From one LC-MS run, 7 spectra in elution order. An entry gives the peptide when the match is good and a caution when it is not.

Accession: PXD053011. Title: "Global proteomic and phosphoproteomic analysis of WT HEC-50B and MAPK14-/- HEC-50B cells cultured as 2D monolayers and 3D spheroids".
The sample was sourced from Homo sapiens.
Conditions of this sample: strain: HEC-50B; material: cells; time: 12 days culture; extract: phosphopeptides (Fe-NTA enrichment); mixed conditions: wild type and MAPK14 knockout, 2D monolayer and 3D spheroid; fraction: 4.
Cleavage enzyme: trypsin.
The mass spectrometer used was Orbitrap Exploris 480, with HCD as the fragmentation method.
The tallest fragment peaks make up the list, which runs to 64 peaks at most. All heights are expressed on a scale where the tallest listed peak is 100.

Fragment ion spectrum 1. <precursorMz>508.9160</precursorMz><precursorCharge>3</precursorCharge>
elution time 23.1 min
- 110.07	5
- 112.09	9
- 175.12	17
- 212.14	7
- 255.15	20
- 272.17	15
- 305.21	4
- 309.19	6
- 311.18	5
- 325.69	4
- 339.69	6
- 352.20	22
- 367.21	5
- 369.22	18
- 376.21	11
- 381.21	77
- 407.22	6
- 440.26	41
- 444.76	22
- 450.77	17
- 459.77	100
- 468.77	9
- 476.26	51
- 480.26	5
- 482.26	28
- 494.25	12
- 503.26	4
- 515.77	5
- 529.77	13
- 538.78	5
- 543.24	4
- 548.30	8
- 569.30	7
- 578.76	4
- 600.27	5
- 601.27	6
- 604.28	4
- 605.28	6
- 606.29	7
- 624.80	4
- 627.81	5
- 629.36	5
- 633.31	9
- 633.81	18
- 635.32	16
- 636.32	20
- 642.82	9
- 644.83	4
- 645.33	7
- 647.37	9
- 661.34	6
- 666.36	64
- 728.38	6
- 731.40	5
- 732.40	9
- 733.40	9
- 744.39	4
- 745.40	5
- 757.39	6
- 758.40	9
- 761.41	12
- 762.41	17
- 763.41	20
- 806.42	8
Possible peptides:
#1 [TMTpro]-C[Carbamidomethyl]RGT[Phospho]PEAPPR (99%)
Peak assignments: 112.09 is Imm-R-NH3 | 175.12 is y1+ | 255.15 is y2-NH3+ | 272.17 is y2+ | 305.21 is cleaved tag | 311.18 is b2++ | 339.69 is b3++ | 352.20 is y3-NH3+ | 369.22 is y3+ | 381.21 is b4-H3PO4++ | 440.26 is y4+ | 476.26 is prec-H3PO4+++ | 494.25 is b6-H3PO4++ | 529.77 is b7-H3PO4++ | 543.24 is b6++ | 569.30 is y5+ | 578.76 is b7++ | 661.34 is b3-NH3+ | 666.36 is y6+ | 761.41 is b4-H3PO4+ | 806.42 is y8-H3PO4+

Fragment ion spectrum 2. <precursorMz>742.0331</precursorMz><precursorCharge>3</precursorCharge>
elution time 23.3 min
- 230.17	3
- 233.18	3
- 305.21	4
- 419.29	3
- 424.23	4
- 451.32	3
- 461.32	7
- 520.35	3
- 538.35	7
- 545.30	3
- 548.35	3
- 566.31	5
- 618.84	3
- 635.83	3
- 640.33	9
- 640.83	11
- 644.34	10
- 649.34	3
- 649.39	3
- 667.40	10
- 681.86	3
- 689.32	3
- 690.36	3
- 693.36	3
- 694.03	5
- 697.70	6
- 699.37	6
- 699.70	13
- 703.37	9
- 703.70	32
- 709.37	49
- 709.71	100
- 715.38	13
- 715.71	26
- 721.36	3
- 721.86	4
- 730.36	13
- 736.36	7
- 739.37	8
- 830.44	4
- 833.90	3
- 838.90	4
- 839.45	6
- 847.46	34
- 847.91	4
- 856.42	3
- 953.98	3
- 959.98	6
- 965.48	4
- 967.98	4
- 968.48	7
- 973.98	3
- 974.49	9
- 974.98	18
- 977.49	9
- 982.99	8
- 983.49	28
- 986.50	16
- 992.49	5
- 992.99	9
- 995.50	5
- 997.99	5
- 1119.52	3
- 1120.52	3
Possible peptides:
#1 [TMTpro]-RSPSDAGRSS[Phospho]GDESK[TMTpro] (75%)
#2 [TMTpro]-RSPSDAGRS[Phospho]SGDESK[TMTpro] (20%)
Peak assignments (first sequence): 305.21 is cleaved tag | 424.23 is b5++ | 451.32 is y1+ | 461.32 is b1+ | 520.35 is a2+ | 538.35 is y2+ | 548.35 is b2+ | 566.31 is b8++ | 640.33 is y10-H3PO4++ | 640.83 is y10-H3PO4++ isotope | 644.34 is b10-H3PO4++ | 649.39 is y3-H2O+ | 667.40 is y3+ | 689.32 is y10++ | 709.37 is prec-H3PO4+++ | 709.71 is prec-H3PO4+++ isotope | 730.36 is b12-H3PO4++ | 736.36 is prec-NH3+++ | 830.44 is b5-NH3+ | 839.45 is y5+ | 847.46 is b5+ | 995.50 is y7-H3PO4+

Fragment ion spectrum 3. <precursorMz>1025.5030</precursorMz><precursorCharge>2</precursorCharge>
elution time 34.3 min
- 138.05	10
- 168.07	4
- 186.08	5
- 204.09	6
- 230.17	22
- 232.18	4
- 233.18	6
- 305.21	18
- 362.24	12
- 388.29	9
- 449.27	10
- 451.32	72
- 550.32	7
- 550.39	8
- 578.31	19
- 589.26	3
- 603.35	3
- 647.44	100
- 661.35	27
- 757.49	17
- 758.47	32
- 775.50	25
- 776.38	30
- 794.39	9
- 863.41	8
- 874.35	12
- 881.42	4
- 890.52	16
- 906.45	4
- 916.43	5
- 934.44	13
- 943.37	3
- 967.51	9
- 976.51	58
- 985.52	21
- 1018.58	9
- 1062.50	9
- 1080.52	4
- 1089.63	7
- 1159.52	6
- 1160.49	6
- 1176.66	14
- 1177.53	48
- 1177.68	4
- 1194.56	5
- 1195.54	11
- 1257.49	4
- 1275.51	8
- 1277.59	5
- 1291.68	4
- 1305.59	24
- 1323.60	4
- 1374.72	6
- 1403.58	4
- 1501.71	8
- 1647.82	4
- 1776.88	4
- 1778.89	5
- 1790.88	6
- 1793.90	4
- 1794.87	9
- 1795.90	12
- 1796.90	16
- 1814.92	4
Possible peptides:
#1 [TMTpro]-GSET[Phospho]DSAQDQPVK[TMTpro] (99%)
Peak assignments: 305.21 is cleaved tag | 362.24 is b1+ | 449.27 is b2+ | 451.32 is y1+ | 550.32 is a3+ | 550.39 is y2+ | 578.31 is b3+ | 647.44 is y3+ | 661.35 is b4-H3PO4+ | 757.49 is y4-H2O+ | 758.47 is y4-NH3+ | 775.50 is y4+ | 776.38 is b5-H3PO4+ | 863.41 is b6-H3PO4+ | 874.35 is b5+ | 890.52 is y5+ | 934.44 is b7-H3PO4+ | 943.37 is b6-H2O+ | 976.51 is prec-H3PO4++ | 1018.58 is y6+ | 1062.50 is b8-H3PO4+ | 1089.63 is y7+ | 1176.66 is y8+ | 1177.53 is b9-H3PO4+ | 1257.49 is b9-H2O+ | 1275.51 is b9+ | 1291.68 is y9+ | 1305.59 is b10-H3PO4+ | 1374.72 is y10-H3PO4+ | 1403.58 is b10+ | 1501.71 is b12-H3PO4+

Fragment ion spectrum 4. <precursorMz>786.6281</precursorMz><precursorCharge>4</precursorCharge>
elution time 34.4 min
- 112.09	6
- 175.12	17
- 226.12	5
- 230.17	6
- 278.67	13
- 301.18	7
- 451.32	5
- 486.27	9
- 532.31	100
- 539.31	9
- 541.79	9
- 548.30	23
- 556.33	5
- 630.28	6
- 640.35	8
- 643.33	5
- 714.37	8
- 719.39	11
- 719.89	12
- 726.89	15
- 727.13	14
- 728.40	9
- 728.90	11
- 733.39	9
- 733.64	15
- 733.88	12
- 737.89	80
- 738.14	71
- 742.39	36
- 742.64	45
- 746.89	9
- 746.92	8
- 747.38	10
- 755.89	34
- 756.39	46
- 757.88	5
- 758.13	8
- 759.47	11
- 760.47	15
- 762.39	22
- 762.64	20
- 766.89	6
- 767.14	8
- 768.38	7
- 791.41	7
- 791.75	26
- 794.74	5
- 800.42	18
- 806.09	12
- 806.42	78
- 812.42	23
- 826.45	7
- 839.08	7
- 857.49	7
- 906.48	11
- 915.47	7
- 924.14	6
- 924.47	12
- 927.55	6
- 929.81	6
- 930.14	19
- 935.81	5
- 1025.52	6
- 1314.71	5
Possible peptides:
#1 [TMTpro]-SGT[Phospho]PPRQGSITS[Phospho]PQANEQSVTPQRR (45%)
#2 [TMTpro]-SGT[Phospho]PPRQGS[Phospho]ITSPQANEQSVTPQRR (25%)
#3 [TMTpro]-S[Phospho]GTPPRQGSITS[Phospho]PQANEQSVTPQRR (10%)
#4 [TMTpro]-S[Phospho]GTPPRQGS[Phospho]ITSPQANEQSVTPQRR (5%)
Peak assignments (first sequence): 112.09 is Imm-R-NH3 | 175.12 is y1+ | 278.67 is y4++ | 486.27 is y8++ | 532.31 is b3-H3PO4+ | 539.31 is y4-NH3+ | 541.79 is y9-H2O++ | 556.33 is y4+ | 630.28 is b3+ | 640.35 is y5-NH3+ | 643.33 is y11++ | 755.89 is y13++ | 756.39 is y13++ isotope | 768.38 is b12-H3PO4++ | 826.45 is y7-NH3+

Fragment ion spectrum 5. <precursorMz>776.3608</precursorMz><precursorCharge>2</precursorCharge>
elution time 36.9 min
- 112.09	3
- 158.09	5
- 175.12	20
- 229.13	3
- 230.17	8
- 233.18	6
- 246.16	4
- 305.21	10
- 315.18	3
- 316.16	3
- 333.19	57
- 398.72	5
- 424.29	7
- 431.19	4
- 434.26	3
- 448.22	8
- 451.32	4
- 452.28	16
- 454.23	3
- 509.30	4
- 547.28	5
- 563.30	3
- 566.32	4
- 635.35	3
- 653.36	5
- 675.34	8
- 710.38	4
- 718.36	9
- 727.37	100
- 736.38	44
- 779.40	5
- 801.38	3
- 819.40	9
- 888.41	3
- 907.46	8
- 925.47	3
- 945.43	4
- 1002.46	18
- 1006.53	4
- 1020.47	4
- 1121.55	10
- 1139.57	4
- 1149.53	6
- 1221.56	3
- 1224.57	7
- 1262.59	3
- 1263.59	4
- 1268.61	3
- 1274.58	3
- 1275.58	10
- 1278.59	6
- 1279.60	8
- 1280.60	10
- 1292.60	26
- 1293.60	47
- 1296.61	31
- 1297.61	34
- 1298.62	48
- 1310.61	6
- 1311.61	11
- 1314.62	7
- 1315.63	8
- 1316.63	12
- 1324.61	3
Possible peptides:
#1 [TMTpro]-FGGSGS[Phospho]QVDSAR (95%)
Peak assignments: 112.09 is Imm-R-NH3 | 158.09 is y1-NH3+ | 175.12 is y1+ | 229.13 is y2-NH3+ | 246.16 is y2+ | 305.21 is cleaved tag | 315.18 is y3-H2O+ | 316.16 is y3-NH3+ | 333.19 is y3+ | 424.29 is a1+ | 431.19 is y4-NH3+ | 448.22 is y4+ | 452.28 is b1+ | 509.30 is b2+ | 547.28 is y5+ | 566.32 is b3+ | 635.35 is b4-H2O+ | 653.36 is b4+ | 675.34 is y6+ | 710.38 is b5+ | 727.37 is prec-H3PO4++ | 779.40 is b6-H3PO4+ | 801.38 is y8-H3PO4+ | 888.41 is y9-H3PO4+ | 907.46 is b7-H3PO4+ | 945.43 is y10-H3PO4+ | 1002.46 is y11-H3PO4+ | 1006.53 is b8-H3PO4+ | 1121.55 is b9-H3PO4+

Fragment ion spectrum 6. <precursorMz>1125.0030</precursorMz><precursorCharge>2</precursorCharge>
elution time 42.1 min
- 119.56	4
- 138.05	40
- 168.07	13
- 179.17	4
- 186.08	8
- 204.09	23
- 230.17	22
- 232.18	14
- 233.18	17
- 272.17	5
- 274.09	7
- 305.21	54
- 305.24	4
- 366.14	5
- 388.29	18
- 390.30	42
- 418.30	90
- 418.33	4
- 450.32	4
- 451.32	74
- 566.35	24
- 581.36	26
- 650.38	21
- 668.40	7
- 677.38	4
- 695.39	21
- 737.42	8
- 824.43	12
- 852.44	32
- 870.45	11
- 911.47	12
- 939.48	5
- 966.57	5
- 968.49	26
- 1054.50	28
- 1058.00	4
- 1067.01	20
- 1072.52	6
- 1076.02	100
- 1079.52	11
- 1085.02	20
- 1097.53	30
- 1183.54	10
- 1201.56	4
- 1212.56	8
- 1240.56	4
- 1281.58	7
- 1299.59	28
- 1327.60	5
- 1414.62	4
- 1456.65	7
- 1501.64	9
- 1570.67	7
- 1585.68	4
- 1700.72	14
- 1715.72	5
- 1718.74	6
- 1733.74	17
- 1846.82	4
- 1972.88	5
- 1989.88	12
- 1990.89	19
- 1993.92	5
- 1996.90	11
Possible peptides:
#1 [TMTpro]-IYSS[Phospho]DSDEGSEEDK[TMTpro] (50%)
#2 [TMTpro]-IYS[Phospho]SDSDEGSEEDK[TMTpro] (40%)
#3 [TMTpro]-IYSSDS[Phospho]DEGSEEDK[TMTpro] (10%)
Peak assignments (first sequence): 305.21 is cleaved tag | 390.30 is a1+ | 418.30 is b1+ | 451.32 is y1+ | 566.35 is y2+ | 581.36 is b2+ | 650.38 is b3-H2O+ | 668.40 is b3+ | 677.38 is y3-H2O+ | 695.39 is y3+ | 737.42 is b4-H3PO4+ | 824.43 is y4+ | 852.44 is b5-H3PO4+ | 911.47 is y5+ | 939.48 is b6-H3PO4+ | 968.49 is y6+ | 1054.50 is b7-H3PO4+ | 1076.02 is prec-H3PO4++ | 1079.52 is y7-H2O+ | 1097.53 is y7+ | 1183.54 is b8-H3PO4+ | 1212.56 is y8+ | 1240.56 is b9-H3PO4+ | 1281.58 is y9-H2O+ | 1299.59 is y9+ | 1327.60 is b10-H3PO4+ | 1414.62 is y10+ | 1456.65 is b11-H3PO4+ | 1570.67 is y12-H3PO4+ | 1585.68 is b12-H3PO4+ | 1700.72 is b13-H3PO4+ | 1733.74 is y13-H3PO4+

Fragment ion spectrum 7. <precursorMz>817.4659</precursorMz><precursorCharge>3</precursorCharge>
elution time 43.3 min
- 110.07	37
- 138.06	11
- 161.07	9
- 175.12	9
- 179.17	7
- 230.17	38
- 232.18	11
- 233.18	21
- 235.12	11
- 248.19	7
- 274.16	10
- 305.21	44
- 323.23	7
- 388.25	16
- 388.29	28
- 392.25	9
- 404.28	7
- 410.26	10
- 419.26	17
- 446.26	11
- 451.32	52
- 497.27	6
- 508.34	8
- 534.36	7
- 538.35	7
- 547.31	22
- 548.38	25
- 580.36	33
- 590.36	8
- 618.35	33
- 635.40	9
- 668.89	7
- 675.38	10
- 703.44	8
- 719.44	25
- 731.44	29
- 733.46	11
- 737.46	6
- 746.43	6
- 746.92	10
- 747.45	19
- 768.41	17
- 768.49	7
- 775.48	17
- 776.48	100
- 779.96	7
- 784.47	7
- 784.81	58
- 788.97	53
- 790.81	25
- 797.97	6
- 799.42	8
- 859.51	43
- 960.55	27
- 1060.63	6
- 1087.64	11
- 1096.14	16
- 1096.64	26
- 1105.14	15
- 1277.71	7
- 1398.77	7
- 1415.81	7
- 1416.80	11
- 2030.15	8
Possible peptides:
#1 [TMTpro]-NQALQTTK[TMTpro]T[Phospho]PVEK[TMTpro] (95%)
#2 [TMTpro]-NQALQTT[Phospho]K[TMTpro]TPVEK[TMTpro] (5%)
Peak assignments (first sequence): 305.21 is cleaved tag | 419.26 is b1+ | 451.32 is y1+ | 534.36 is internal-TK[TMTpro] | 547.31 is b2+ | 580.36 is y2+ | 590.36 is a3+ | 618.35 is b3+ | 635.40 is internal-TTK[TMTpro] | 703.44 is a4+ | 731.44 is b4+ | 747.45 is b8++ | 776.48 is y4+ | 784.81 is prec-H3PO4+++ | 788.97 is b9-H3PO4++ | 859.51 is b5+ | 960.55 is b6+